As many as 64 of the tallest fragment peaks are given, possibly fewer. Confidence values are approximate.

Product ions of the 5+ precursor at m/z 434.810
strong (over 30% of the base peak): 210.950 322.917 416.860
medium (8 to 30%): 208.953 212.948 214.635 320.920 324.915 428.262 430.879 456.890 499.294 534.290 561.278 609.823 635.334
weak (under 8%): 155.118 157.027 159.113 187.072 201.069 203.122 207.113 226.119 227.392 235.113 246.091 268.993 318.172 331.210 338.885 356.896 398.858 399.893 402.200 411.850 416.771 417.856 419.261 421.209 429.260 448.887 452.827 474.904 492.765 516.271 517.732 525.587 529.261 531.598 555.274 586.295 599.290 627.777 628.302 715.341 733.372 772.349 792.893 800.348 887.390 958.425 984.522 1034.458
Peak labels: 214.635 -> y4 2+ | 226.119 -> b3-H2O | 331.210 -> y3 | 428.262 -> y4 | 492.765 -> y11 2+ | 499.294 -> y5 | 561.278 -> y17 3+ | 599.290 -> y18 3+ | 609.823 -> y13 2+ | 792.893 -> y16 2+ | 984.522 -> y11
Leading candidate: GSVMNPNDHPHGGGEGKAPVGR
Match confidence: fairly confident
Formula: C89H140N32O30S
Explained intensity: 14%
Backbone bonds with an ion: 8 of 21
From protein: Large ribosomal subunit protein uL2 (rplB, Q04MN3)
Location: 222-243
Taxon: Streptococcus pneumoniae
Residues the ladder does not order: G1-M4, N7-H9, P10-H11, G12-K17, V20-R22

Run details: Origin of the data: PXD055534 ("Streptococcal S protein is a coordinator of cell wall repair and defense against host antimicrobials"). Sampled organism(s): Streptococcus pneumoniae D39. Cells grown in C+Y to OD600 0.2, detergent lysis and sonication, GFP-Trap pull-down; on-bead miST digestion (deoxycholate, chloroacetamide, Trypsin/LysC), SCX desalting; LC-MS/MS on Orbitrap Exploris 480. Conditions of this sample: strain: D39; material: cell lysate; medium: C+Y medium; time: exponential phase (OD600 0.2); extract: GFP-Trap pull-down. The digesting enzyme was trypsin. The instrument used was Orbitrap Exploris 480.